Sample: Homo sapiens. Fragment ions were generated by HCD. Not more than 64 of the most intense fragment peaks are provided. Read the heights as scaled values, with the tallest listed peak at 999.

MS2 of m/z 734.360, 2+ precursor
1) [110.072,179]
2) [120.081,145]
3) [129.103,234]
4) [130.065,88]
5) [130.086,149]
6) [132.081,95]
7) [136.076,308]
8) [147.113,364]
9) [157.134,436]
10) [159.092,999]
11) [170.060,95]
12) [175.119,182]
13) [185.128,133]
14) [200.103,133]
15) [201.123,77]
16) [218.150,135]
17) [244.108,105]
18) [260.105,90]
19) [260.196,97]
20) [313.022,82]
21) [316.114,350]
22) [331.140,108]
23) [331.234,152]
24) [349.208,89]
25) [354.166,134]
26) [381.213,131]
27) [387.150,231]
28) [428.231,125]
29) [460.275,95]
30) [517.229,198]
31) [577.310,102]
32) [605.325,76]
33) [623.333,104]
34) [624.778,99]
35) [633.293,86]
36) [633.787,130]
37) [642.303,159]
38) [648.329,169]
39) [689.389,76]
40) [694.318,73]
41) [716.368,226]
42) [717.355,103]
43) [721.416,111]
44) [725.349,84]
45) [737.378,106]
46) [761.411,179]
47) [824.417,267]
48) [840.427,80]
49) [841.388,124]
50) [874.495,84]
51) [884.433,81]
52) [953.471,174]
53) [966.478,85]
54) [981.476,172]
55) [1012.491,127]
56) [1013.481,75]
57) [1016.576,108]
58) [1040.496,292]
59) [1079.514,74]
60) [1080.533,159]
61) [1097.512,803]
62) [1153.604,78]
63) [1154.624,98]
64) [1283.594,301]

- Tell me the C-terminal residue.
  Lysine, K.

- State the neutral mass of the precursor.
  Take the m/z, subtract 1.00728, multiply what remains by 2, and you get 1466.705 Da.

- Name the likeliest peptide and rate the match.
  AIWGSESNYEAIK, probability 99%

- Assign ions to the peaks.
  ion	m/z
y(1)-H2O	129.103
y(1)-NH3	130.086
immonium Y	136.076
y(1)	147.113
a(2)	157.134
immonium W	159.092
b(2)	185.128
int WG	244.108
y(2)	260.196
int WGS	331.140
y(3)	331.234
b(4)	428.231
y(4)	460.275
y(5)-H2O	605.325
y(5)	623.333
y(11)-H2O++	633.293
y(11)-NH3++	633.787
y(11)++	642.303
precursor-H2O++	725.349
y(6)	737.378
y(7)	824.417
y(8)	953.471
y(9)	1040.496
y(10)-H2O	1079.514
y(10)	1097.512
y(11)	1283.594

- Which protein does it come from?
  Nuclear pore complex protein Nup133 (NUP133, Q8WUM0), residues 323 to 335.

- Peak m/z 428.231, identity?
  Assignment for m/z 428.231: b(4), i.e. the first 4 residues (AIWG), charge 1+.

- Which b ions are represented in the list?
  b2 and b4.

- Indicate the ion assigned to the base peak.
  Peak at m/z 159.092, assigned immonium W: the immonium ion of tryptophan.